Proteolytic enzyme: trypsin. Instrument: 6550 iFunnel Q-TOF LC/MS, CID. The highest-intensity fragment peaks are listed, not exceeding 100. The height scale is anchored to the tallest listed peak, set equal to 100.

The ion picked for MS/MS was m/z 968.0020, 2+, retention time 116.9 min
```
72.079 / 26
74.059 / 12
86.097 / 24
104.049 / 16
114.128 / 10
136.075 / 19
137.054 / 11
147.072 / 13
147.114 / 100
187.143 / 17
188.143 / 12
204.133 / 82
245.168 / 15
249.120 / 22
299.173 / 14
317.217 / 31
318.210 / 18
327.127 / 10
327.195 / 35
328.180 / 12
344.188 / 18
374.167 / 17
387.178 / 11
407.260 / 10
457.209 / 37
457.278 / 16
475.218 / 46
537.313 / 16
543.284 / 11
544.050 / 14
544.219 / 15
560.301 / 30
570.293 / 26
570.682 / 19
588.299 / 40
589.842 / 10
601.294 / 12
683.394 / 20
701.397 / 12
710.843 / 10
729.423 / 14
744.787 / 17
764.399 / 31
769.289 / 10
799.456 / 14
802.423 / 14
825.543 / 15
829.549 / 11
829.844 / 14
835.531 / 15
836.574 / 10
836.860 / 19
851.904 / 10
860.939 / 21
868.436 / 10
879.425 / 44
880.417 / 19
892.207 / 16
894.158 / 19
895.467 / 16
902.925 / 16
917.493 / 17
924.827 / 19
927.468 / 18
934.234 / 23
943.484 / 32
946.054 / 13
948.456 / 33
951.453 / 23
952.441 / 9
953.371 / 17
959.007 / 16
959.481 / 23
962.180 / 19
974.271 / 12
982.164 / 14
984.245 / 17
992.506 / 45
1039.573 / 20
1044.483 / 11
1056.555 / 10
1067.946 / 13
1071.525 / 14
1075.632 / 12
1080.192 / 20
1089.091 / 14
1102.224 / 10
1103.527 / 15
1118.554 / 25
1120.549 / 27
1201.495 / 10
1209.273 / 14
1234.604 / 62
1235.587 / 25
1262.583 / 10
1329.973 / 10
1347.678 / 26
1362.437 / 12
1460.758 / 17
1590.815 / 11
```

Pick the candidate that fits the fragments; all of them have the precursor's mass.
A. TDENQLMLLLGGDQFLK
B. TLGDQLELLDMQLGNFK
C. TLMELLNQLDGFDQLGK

Result: C, TLMELLNQLDGFDQLGK. The counts of b and y ions that match are 3 for A, 3 for B and 17 for C.

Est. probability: 0.99
Assigned peaks:
147.114 y1
204.133 y2
1234.604 y11
475.218 b4
992.506 y9
879.425 y8
588.299 b5
457.209 b4-H2O
943.484 b8
764.399 y7
317.217 y3
560.301 y5
1120.549 y10
570.293 b5-H2O
1347.678 y12
86.097 immonium L/I
959.481 precursor-NH3^2+
860.939 y15^2+
187.143 a2
1460.758 y13
959.007 precursor-H2O^2+
1103.527 y10-NH3
701.397 b6
74.059 a1
543.284 y5-NH3
1056.555 b9